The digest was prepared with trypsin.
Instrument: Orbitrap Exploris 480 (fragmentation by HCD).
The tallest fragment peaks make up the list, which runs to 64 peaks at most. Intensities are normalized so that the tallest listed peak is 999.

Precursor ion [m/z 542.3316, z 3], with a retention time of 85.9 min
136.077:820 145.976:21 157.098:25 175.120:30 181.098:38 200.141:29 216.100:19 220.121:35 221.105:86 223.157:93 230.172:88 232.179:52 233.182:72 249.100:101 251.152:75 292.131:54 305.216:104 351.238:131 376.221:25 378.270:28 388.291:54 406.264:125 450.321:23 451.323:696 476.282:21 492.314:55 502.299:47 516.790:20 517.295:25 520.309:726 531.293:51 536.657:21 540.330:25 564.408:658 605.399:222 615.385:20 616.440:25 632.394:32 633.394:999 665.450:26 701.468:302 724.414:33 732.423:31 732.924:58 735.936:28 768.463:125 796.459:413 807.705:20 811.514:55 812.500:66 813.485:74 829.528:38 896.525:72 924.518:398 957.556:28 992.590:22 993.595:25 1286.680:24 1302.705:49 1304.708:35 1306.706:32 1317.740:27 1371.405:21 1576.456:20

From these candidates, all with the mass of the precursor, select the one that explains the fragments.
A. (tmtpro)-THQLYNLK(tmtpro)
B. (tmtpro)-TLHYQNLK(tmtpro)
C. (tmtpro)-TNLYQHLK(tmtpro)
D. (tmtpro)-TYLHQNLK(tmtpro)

Answer: C
For the b and y ions, the match counts are 4 for A, 4 for B, 12 for C and 4 for D.

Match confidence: very high, 99%
Annotated peaks:
- 451.323: y(1)
- 564.408: y(2)
- 701.468: y(3)
- 351.238: y(3)^2+
- 829.528: y(4)
- 992.590: y(5)
- 406.264: b(1)
- 520.309: b(2)
- 633.394: b(3)
- 796.459: b(4)
- 924.518: b(5)
- 531.293: b(6)^2+
- 811.514: y(4)-H2O
- 812.500: y(4)-NH3
- 502.299: b(2)-H2O
- 615.385: b(3)-H2O
- 378.270: a(1)
- 492.314: a(2)
- 605.399: a(3)
- 768.463: a(4)
- 896.525: a(5)
- 536.657: p-NH3^3+
- 223.157: int. HL-CO
- 251.152: int. HL
- 292.131: int. YQ
- 136.077: imm(Y)
- 305.216: whole tag
- 993.595: y(5) 13C